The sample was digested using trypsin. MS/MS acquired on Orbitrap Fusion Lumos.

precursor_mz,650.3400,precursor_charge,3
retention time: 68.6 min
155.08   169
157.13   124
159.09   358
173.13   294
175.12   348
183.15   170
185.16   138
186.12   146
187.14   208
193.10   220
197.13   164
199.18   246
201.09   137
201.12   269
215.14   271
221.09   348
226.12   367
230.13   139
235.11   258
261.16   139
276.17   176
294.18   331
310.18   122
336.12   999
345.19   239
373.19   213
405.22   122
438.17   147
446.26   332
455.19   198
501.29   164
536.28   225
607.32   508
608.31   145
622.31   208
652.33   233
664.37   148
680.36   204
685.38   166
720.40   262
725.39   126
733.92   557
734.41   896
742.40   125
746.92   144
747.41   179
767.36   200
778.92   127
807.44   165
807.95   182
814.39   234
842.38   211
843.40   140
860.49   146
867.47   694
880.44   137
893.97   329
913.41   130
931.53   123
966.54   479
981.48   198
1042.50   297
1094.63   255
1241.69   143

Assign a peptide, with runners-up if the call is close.
YGDFPGAFKVFIANQFK
Assignment confidence: 99%

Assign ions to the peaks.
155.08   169 ?
157.13   124 ?
159.09   358 ?
173.13   294 ?
175.12   348 ?
183.15   170 ?
185.16   138 ?
186.12   146 ?
187.14   208 ?
193.10   220 a2
197.13   164 ?
199.18   246 ?
201.09   137 ?
201.12   269 ?
215.14   271 ?
221.09   348 b2
226.12   367 int. PGA
230.13   139 ?
235.11   258 ?
261.16   139 ?
276.17   176 y2-H2O
294.18   331 y2
310.18   122 ?
336.12   999 b3
345.19   239 ?
373.19   213 int. FPGA
405.22   122 y3-NH3
438.17   147 ?
446.26   332 ?
455.19   198 ?
501.29   164 ?
536.28   225 y4
607.32   508 y5
608.31   145 ?
622.31   208 ?
652.33   233 ?
664.37   148 ?
680.36   204 ?
685.38   166 y12++
720.40   262 y6
725.39   126 y13-NH3++
733.92   557 y13++
734.41   896 y13++ isotope
742.40   125 ?
746.92   144 ?
747.41   179 ?
767.36   200 ?
778.92   127 ?
807.44   165 y14++
807.95   182 y14++ isotope
814.39   234 ?
842.38   211 ?
843.40   140 ?
860.49   146 ?
867.47   694 y7
880.44   137 ?
893.97   329 ?
913.41   130 ?
931.53   123 ?
966.54   479 y8
981.48   198 ?
1042.50   297 ?
1094.63   255 y9
1241.69   143 y10

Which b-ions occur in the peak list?
b2 and b3.

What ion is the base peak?
The annotation at m/z 336.12 is b3, which stands for the first 3 residues (YGD), charge 1+.

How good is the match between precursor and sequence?
Using the theoretical m/z of 650.3367, one obtains an error of +5.0 ppm.

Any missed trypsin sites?
It contains 1, located after K9.